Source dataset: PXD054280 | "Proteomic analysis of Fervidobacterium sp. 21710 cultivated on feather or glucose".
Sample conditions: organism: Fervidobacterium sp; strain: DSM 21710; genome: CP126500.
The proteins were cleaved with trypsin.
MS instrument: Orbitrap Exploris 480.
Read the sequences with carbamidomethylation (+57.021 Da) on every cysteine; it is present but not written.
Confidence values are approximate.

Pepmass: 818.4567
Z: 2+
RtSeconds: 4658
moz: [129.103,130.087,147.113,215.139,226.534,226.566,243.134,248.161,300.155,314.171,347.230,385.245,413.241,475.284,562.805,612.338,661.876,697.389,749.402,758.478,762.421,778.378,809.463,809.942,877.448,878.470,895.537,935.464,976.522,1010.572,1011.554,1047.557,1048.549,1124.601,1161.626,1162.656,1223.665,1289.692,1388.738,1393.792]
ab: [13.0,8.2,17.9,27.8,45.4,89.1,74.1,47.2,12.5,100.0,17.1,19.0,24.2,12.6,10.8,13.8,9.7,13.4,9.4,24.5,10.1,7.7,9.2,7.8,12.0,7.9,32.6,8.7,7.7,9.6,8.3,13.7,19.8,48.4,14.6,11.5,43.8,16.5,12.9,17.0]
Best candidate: IEAVVNDHGLLQVTK
Confidence: confident, 99%
Could also be: none
PTMs: none | Formula: C72H122N20O23 | Theoretical neutral mass: 1634.8992 Da | Mass error: -0.2 ppm | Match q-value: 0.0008 | Measured neutral mass: 1634.899 Da | Peptide ends: one end was not made by the enzyme
Fragment matches:
mz,ion
129.10,y1-18
130.09,y1-17
147.11,y1
215.14,a2
243.13,b2
248.16,y2
300.16,internal EAV
314.17,b3
347.23,y3
385.25,a4
413.24,b4
475.28,y4
562.81,y10^2
612.34,y11^2
661.88,y12^2
697.39,y13^2
758.48,y7
809.46,precursor-18^2
809.94,precursor-17^2
895.54,y8
935.46,b9
1010.57,y9
1048.55,b10
1124.60,y10
1161.63,b11
1223.67,y11
1289.69,b12
1388.74,b13
1393.79,y13